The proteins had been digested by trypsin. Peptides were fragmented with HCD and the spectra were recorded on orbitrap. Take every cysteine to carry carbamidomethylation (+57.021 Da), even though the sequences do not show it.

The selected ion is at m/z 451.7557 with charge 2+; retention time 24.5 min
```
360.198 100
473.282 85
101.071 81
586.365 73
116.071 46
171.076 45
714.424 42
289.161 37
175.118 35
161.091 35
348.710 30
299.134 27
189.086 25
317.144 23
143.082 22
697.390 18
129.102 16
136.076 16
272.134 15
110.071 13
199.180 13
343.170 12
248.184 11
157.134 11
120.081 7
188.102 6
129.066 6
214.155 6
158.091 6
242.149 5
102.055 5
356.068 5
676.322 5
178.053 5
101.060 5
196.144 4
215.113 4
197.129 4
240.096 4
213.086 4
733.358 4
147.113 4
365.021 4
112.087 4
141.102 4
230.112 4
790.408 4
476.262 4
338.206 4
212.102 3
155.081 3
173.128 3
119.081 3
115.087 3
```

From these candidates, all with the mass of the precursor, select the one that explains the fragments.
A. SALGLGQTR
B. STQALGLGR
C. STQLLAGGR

Answer: C (STQLLAGGR). A count of matched b and y ions gives 1 for A, 5 for B and 8 for C.

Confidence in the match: confident, 99%
Assigned peaks:
* 101.071 = immonium Q
* 112.087 = immonium R-NH3
* 129.066 = internal AG
* 158.091 = y1-NH3
* 161.091 = a2
* 171.076 = b2-H2O
* 175.118 = y1
* 189.086 = b2
* 212.102 = internal TQ-H2O
* 214.155 = internal QL-CO
* 215.113 = y2-NH3
* 230.112 = internal TQ
* 242.149 = internal QL
* 272.134 = y3-NH3
* 289.161 = y3
* 299.134 = b3-H2O
* 317.144 = b3
* 343.170 = y4-NH3
* 360.198 = y4
* 473.282 = y5
* 586.365 = y6
* 714.424 = y7